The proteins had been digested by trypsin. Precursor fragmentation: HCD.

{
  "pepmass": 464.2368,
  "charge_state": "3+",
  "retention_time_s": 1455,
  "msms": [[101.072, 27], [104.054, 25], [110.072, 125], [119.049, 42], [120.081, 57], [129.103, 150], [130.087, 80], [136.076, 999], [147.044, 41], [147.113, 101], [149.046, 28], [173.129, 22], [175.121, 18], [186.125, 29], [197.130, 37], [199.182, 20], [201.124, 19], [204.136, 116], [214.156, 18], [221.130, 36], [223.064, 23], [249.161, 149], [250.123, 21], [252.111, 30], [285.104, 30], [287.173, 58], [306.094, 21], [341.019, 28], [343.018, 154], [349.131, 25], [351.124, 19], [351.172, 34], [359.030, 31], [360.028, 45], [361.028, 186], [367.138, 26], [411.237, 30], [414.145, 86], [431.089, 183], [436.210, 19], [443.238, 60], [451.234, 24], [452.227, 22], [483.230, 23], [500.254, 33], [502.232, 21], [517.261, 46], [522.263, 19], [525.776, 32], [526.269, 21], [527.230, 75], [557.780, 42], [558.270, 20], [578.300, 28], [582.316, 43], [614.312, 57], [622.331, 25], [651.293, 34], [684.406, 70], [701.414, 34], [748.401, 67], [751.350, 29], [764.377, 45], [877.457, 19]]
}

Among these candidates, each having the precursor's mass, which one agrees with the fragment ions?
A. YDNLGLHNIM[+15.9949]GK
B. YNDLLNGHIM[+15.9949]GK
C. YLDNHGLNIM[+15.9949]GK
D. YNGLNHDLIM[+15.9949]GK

YLDNHGLNIM[+15.9949]GK, candidate C.

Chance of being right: 0.90
Peaks accounted for: 136.076 imm. Y | 129.103 y1-H2O | 249.161 a2 | 110.072 imm. H | 204.136 y2 | 147.113 y1 | 130.087 y1-NH3 | 684.406 y7-CH4SO | 748.401 y7 | 443.238 y8++ | 287.173 y3-CH4SO | 614.312 y11++ | 582.316 y11-CH4SO++ | 557.780 y10++ | 351.172 y3 | 500.254 y9++ | 525.776 y10-CH4SO++ | 411.237 y8-CH4SO++ | 252.111 int(NH) | 186.125 y2-H2O | 578.300 y5 | 367.138 int(DNH) | 104.054 imm. M